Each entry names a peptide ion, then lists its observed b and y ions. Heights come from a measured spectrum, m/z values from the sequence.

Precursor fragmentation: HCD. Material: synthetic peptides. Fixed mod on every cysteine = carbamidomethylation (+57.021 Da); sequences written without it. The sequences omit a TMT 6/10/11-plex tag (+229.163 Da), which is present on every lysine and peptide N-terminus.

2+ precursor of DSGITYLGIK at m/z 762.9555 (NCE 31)
  345.197/44 [b1]
  376.276/100 [y1]
  432.229/19 [b2]
  489.251/22 [b3]
  489.360/24 [y2]
  546.381/77 [y3]
  602.335/54 [b4]
  659.465/35 [y4]
  703.382/36 [b5]
  822.529/32 [y5]
  866.446/37 [b6]
  923.576/51 [y6]
  979.530/45 [b7]
  1036.551/35 [b8]
  1093.682/15 [y8]
  1149.635/39 [b9]
  1180.714/29 [y9]

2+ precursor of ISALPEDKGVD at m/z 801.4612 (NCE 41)
  343.254/40 [b1]
  430.286/64 [b2]
  501.323/100 [b3]
  614.407/69 [b4]
  647.393/67 [y4]
  656.897/6 [b8^2+]
  685.408/8 [b9^2+]
  734.942/5 [b10^2+]
  762.419/20 [y5]
  840.503/6 [b6]
  891.462/7 [y6]
  955.530/27 [b7]
  988.515/93 [y7]
  1101.599/12 [y8]
  1172.636/6 [y9]
  1259.668/18 [y10]

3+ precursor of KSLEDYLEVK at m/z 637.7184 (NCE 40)
  294.218/3 [b1^2+]
  337.734/8 [b2^2+]
  376.276/28 [y1]
  394.276/6 [b3^2+]
  458.797/12 [b4^2+]
  475.344/23 [y2]
  516.310/100 [b5^2+]
  587.428/4 [b1]
  597.842/21 [b6^2+]
  604.387/22 [y3]
  654.384/11 [b7^2+]
  674.460/2 [b2]
  717.471/11 [y4]
  718.906/13 [b8^2+]
  768.440/2 [b9^2+]
  787.544/2 [b3]
  880.534/12 [y5]
  916.587/3 [b4]
  995.561/5 [y6]
  1031.614/16 [b5]
  1124.604/3 [y7]
  1194.677/4 [b6]
  1237.688/1 [y8]
  1307.761/3 [b7]
  1324.720/2 [y9]
  1436.804/3 [b8]